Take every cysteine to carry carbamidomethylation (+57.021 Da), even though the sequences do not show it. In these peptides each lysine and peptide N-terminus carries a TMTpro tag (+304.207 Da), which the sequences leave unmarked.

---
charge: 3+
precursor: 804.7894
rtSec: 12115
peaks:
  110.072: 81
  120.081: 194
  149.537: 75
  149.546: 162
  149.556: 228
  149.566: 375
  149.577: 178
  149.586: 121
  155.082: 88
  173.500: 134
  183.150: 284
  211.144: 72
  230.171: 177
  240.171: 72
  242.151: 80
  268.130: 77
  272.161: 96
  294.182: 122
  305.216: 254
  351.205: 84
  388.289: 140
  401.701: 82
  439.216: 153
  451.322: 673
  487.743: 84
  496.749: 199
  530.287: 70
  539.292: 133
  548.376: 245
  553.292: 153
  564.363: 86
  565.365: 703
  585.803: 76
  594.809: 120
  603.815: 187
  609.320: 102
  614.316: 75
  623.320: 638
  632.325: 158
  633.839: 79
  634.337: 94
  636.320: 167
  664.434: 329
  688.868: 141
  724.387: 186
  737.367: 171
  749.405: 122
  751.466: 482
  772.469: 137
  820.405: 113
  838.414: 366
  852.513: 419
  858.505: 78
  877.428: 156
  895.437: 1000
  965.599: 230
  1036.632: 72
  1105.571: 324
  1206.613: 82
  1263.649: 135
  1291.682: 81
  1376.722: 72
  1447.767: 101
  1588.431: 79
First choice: SEDTTGPITGLALTSVNK
Confidence: secure, 99%
Runners-up: n/a
Modified residues: only the fixed ones
Formula: C92[13C]14H180N22[15N]4O36
Calculated monoisotopic mass: 2411.3405 Da
Precursor mass error: +2.4 ppm
Matched intensity: 53%
Protein: Golgi-specific brefeldin A-resistance guanine nucleotide exchange factor 1 (Gbf1, Q6DFZ1)
Residues: 74-91
Organism: Mus musculus
Precursor neutral mass: 2411.346 Da
Residues whose order the peaks leave open: S1-D3, P7-I8
Identified fragments: 451.322 = y1+; 565.365 = y2+; 664.434 = y3+; 751.466 = y4+; 852.513 = y5+; 965.599 = y6+; 1036.632 = y7+; 636.320 = b3+; 737.367 = b4+; 838.414 = b5+; 895.437 = b6+; 1105.571 = b8+; 1206.613 = b9+; 1263.649 = b10+; 1376.722 = b11+; 1447.767 = b12+; 820.405 = b5-H2O+; 877.428 = b6-H2O+; 155.082 = internal-GP; 183.150 = internal-PI-CO; 211.144 = internal-PI; 242.151 = internal-GLA; 272.161 = internal-ITG; 305.216 = intact tag

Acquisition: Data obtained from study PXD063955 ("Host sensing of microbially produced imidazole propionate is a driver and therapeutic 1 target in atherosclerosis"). Species sampled: Mus musculus. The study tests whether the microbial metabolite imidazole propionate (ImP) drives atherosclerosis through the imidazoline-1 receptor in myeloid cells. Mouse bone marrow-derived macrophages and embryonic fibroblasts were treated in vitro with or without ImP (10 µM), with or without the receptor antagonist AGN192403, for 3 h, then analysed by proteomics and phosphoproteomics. Peptides were produced with trypsin as the protease. Fragment spectra were generated by HCD and measured on Orbitrap Fusion.